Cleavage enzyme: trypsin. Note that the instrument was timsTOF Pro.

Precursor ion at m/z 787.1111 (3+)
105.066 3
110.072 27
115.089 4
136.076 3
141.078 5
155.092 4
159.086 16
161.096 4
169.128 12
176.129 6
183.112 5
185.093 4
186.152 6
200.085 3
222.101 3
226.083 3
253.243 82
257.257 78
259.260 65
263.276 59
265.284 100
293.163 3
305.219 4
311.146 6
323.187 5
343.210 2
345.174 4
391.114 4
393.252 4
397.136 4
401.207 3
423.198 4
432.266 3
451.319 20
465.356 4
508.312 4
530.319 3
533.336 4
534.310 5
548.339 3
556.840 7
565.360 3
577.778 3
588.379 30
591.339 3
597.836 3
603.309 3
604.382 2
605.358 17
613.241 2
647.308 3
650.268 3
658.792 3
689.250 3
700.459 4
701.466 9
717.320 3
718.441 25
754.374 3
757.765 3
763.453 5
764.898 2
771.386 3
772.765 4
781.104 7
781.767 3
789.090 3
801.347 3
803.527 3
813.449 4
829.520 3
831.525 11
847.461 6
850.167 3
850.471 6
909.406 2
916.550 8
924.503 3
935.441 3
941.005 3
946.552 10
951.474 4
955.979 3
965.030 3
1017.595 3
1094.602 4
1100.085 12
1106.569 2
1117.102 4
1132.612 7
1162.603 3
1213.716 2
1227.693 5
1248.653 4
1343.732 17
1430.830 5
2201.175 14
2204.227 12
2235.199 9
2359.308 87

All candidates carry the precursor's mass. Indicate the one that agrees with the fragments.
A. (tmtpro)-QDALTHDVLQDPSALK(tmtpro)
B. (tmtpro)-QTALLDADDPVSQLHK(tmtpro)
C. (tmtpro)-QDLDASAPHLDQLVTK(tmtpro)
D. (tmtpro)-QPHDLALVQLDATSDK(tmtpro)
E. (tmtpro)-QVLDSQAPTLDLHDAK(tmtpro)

Answer: B, (tmtpro)-QTALLDADDPVSQLHK(tmtpro). Per candidate, the matched b and y ions number 1 for A, 15 for B, 2 for C, 2 for D and 1 for E.

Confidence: very high, 99%
Explained peaks: 2359.308 = precursor+ | 588.379 = y_2+ | 110.072 = immonium H | 718.441 = b_4+ | 451.319 = y_1+ | 605.358 = b_3+ | 831.525 = b_5+ | 946.552 = b_6+ | 701.466 = y_3+ | 916.550 = y_5+ | 556.840 = y_7++ | 781.104 = precursor-H2O+++ | 1132.612 = b_8+ | 1227.693 = y_8+ | 508.312 = y_6++ | 803.527 = a_5+ | 829.520 = y_4+ | 1017.595 = b_7+ | 764.898 = y_11++